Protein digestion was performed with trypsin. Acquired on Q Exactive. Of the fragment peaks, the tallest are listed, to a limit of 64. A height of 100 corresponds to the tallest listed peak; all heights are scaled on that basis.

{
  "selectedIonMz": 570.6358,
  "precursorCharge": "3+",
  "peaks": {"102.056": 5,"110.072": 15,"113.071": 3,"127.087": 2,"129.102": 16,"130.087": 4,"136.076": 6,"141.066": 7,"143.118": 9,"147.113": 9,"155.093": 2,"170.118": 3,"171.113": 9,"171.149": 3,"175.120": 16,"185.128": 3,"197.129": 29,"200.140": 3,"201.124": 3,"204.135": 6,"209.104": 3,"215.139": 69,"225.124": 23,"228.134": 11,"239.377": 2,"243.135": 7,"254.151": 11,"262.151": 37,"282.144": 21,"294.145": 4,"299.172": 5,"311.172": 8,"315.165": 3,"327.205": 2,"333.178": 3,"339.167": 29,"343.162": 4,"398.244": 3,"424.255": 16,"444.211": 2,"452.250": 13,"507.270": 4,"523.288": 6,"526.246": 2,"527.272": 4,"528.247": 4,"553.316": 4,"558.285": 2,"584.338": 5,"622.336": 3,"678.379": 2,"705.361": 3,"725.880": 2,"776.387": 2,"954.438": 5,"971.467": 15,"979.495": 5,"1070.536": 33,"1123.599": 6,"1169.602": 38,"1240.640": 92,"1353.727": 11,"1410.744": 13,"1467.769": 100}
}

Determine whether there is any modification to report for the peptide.
No, none.

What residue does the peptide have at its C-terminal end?
Arginine [R].

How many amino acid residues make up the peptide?
Length: 16 residues.

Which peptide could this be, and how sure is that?
ELGGLAVVGTERHESR (confidence 99%)

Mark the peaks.
175.120 y_1 | 262.151 y_2 | 971.467 y_8 | 1070.536 y_9 | 1169.602 y_10 | 1240.640 y_11 | 1353.727 y_12 | 1410.744 y_13 | 1467.769 y_14 | 243.135 b_2 | 954.438 y_8-NH3 | 725.880 y_14-NH3++ | 225.124 b_2-H2O | 282.144 b_3-H2O | 339.167 b_4-H2O | 452.250 b_5-H2O | 523.288 b_6-H2O | 102.056 a_1 | 215.139 a_2 | 143.118 int. LG-CO | 171.113 int. LG | 185.128 int. LA | 228.134 int. LGG | 299.172 int. GGLA | 327.205 int. AVVG | 110.072 H immonium

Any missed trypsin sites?
1 missed, following R12.

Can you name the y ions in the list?
y1, y2, y8, y9, y10, y11, y12, y13 and y14.

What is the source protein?
Protein translocase subunit SecA (secA, P28366), residues 501 to 516.

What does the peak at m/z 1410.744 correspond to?
The ion y_13 accounts for m/z 1410.744: the last 13 residues (GLAVVGTERHESR), charge 1+.